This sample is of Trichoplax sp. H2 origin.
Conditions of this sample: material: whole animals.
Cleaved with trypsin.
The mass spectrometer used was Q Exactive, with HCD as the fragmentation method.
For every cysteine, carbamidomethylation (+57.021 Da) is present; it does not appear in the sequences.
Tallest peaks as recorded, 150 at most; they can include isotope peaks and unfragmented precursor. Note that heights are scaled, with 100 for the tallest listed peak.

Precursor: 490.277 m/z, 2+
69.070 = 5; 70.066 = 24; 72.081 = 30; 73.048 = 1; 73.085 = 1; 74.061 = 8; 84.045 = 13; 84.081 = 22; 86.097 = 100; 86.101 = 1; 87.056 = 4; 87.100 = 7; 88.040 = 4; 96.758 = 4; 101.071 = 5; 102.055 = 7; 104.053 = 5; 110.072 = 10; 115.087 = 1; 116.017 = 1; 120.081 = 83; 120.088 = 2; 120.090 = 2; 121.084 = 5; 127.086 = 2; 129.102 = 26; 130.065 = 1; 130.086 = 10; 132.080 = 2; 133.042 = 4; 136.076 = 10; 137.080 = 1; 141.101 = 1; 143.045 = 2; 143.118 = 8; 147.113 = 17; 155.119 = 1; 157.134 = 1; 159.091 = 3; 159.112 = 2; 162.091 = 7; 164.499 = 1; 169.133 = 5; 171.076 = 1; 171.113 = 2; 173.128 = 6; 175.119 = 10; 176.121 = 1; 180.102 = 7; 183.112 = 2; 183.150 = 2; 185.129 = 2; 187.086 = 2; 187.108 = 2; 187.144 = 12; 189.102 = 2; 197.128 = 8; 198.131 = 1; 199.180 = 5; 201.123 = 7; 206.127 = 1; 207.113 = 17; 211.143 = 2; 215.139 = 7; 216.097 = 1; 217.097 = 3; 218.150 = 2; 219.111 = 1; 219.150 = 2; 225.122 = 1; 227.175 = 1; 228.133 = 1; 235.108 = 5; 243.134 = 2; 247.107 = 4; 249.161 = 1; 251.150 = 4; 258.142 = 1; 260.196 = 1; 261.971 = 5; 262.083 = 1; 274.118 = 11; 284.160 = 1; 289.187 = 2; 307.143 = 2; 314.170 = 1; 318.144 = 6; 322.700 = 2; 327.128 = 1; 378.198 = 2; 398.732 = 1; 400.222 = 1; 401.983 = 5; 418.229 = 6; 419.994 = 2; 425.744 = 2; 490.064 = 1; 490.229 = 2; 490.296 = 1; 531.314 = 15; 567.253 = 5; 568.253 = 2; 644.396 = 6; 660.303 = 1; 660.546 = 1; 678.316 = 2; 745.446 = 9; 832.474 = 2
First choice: FSTIIEAAK (confidence 99%)
Mods: none
Theoretical neutral mass: 978.5386 Da
Intensity explained: 62%
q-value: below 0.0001
Protein match: C2 domain-containing protein (TRIADDRAFT_57985, B3S2D7)
Location: 259-267
Precursor neutral mass: 978.539 Da
Order not shown by the fragments: none
Matched peaks:
86.097: Imm-L/I
120.081: Imm-F
129.102: y1-H2O
84.081: Imm-K-NH3
207.113: a2
147.113: y1
531.314: y5
84.045: Imm-E-H2O
187.144: int(TI-CO)
130.086: y1-NH3
745.446: y7
197.128: int(TI-H2O)
74.061: Imm-T
87.100: Imm-L/I+i
215.139: int(TI)
102.055: Imm-E
201.123: y2-NH3
644.396: y6
418.229: y4
318.144: b3-H2O
121.084: Imm-F+i
235.108: b2
199.180: int(II-CO)
217.097: b2-H2O
289.187: y3
832.474: y8
218.150: y2
322.700: y6²⁺
243.134: int(IE)
314.170: int(IEA)
400.222: y4-H2O
198.131: int(TI-H2O)+i
227.175: int(II)
225.122: int(IE-H2O)